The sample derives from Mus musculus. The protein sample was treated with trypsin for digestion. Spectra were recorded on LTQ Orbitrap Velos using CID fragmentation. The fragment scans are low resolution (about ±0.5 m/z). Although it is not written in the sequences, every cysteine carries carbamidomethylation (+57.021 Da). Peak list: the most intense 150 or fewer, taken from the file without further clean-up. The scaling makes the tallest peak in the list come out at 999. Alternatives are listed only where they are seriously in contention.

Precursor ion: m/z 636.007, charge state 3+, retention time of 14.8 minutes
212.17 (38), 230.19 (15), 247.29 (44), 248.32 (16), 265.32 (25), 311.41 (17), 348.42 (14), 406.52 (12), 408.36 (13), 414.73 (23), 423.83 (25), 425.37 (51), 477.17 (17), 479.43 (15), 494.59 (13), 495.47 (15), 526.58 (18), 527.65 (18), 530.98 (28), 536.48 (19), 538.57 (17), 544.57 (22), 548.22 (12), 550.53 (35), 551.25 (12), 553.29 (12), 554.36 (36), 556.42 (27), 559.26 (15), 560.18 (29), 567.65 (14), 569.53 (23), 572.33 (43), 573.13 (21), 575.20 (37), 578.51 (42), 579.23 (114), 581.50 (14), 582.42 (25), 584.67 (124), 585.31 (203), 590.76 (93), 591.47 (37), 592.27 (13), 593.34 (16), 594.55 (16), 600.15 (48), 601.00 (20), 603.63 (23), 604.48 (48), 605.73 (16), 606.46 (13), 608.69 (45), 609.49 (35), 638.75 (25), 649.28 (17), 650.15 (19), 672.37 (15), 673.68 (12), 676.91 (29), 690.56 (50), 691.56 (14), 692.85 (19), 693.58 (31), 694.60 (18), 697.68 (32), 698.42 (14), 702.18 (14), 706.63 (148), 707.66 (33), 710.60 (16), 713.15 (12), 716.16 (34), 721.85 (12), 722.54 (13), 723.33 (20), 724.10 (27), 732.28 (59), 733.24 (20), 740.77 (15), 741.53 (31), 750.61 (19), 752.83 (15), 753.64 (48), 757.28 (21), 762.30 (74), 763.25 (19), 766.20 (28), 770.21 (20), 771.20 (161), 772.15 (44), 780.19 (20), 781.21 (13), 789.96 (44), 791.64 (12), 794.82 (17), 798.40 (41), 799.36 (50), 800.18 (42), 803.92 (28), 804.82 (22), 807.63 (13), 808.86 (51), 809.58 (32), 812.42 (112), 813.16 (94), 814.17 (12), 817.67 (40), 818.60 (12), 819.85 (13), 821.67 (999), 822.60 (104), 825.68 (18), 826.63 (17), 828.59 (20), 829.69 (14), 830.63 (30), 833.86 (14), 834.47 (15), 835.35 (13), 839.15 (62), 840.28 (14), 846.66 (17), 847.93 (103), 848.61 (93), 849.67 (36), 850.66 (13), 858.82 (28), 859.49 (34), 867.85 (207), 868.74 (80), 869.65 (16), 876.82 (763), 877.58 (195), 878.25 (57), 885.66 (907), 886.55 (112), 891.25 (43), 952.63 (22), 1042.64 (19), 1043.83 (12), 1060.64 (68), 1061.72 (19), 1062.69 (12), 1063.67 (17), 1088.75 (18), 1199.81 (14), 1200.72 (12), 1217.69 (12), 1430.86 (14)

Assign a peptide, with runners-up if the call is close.
K(+8.01)QTENAR(+10.01)PSGEK(+8.01)ENVGK(+8.01)
Est. probability: 0.99
Other possibilities: -

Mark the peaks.
212.17	y2
247.29	b2-H2O
265.32	b2
425.37	y4
530.98	y10++
544.57	b10++
554.36	y5
590.76	y16+++
676.91	b12++
690.56	y6
691.56	y6 iso1
706.63	y13++
741.53	b13++
771.20	y14++
812.42	y15-H2O++
821.67	y15++
847.93	b15++
876.82	b16++
885.66	y16++
1060.64	y10
1061.72	y10 iso1

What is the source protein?
LIM domain and actin-binding protein 1 (Lima1, Q9ERG0), residues 633 to 649.